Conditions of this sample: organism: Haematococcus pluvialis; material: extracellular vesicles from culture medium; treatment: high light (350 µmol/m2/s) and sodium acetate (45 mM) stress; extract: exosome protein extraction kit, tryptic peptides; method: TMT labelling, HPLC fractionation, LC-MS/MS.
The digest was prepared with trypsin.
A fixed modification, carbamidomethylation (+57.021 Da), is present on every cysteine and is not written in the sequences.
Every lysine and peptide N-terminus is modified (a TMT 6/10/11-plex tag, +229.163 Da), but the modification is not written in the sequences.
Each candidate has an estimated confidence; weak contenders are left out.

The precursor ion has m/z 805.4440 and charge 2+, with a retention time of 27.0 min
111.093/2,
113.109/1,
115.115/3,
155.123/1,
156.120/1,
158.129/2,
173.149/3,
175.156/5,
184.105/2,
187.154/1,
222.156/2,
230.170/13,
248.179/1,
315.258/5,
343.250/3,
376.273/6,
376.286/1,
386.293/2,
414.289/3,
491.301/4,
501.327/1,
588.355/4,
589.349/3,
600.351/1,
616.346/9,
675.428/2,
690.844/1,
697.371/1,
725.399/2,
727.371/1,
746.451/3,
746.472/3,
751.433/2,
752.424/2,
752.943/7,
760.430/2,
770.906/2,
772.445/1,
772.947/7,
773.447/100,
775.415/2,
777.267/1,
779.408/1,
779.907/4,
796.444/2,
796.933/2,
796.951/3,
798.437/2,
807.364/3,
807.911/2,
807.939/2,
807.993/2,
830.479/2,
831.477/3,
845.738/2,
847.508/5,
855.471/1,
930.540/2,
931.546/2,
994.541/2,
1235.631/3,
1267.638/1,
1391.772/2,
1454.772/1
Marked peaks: [(376.27, "y1 +K"), (491.30, "y2 +D"), (675.43, "y4 +AI"), (746.45, "y5 +A"), (847.51, "y6 +T"), (994.54, "y7 +M(ox)"), (1267.64, "y10 +ASD"), (343.25, "b1 +I"), (414.29, "b2 +A"), (501.33, "b3 +S"), (616.35, "b4 +D"), (830.48, "y6-NH3"), (930.54, "y7-CH4SO"), (315.26, "a1"), (386.29, "a2"), (588.36, "a4"), (773.45, "precursor-CH4SO^2"), (796.44, "precursor-H2O^2"), (796.93, "precursor-NH3^2"), (230.17, "tag ion"), (796.95, "precursor-H2O^2 M+1"), (931.55, "y7-CH4SO M+1")]
Suggested sequence: IASDM(ox)TAAIDK
Confidence in the match: secure, 99%
Mods: oxidation on M5
Elemental formula: C63[13C]8H122N14[15N]2O23S
Calculated monoisotopic mass: 1608.8799 Da
Mass error: -4.0 ppm
Matched intensity: 65%
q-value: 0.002
Neutral mass: 1608.873 Da
Order not shown by the fragments: A8-I9